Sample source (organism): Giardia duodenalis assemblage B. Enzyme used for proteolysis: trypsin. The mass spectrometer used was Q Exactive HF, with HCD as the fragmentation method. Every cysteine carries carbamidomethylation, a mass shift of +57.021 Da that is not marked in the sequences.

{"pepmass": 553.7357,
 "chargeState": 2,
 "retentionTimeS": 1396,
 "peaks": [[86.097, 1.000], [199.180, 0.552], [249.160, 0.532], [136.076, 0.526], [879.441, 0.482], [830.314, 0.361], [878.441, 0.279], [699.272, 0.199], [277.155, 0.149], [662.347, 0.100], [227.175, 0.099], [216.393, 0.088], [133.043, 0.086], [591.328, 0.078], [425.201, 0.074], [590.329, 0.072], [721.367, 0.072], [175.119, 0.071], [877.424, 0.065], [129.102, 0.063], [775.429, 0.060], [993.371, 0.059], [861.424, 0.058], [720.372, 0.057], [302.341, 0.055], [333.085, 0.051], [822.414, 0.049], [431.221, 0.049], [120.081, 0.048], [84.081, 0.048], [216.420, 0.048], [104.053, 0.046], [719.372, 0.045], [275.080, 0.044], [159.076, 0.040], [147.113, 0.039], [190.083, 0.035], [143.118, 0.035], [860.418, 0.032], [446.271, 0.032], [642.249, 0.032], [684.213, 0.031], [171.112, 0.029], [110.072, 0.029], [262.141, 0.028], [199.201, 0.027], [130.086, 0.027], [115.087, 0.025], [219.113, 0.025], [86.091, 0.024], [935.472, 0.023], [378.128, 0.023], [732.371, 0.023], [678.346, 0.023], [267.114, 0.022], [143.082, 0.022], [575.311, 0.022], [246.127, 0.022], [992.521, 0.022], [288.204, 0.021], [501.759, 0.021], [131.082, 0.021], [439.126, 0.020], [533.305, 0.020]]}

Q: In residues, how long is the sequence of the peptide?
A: Peptide length = 9 residues.

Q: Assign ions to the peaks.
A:
84.08 → K-NH3 immonium
86.10 → L/I immonium
104.05 → M immonium
129.10 → y1-H2O+
130.09 → y1-NH3+
133.04 → C(cam) immonium
136.08 → Y immonium
147.11 → y1+
249.16 → a2+
262.14 → y2+
275.08 → int. GGC
277.16 → b2+
425.20 → y3+
439.13 → int. CYD
642.25 → y5+
699.27 → y6+
830.31 → y7+
993.37 → y8+

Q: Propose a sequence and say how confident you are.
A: LYMGGCYDK, probability 99%
Further peaks fit a co-eluting peptide: DGCLSESALR, charge 2, m/z 554.26; its peaks: y1+ 175.12, y2+ 288.20, b3+ 333.09, y4+ 446.27, y5+ 575.31, y6+ 662.35, y7+ 775.43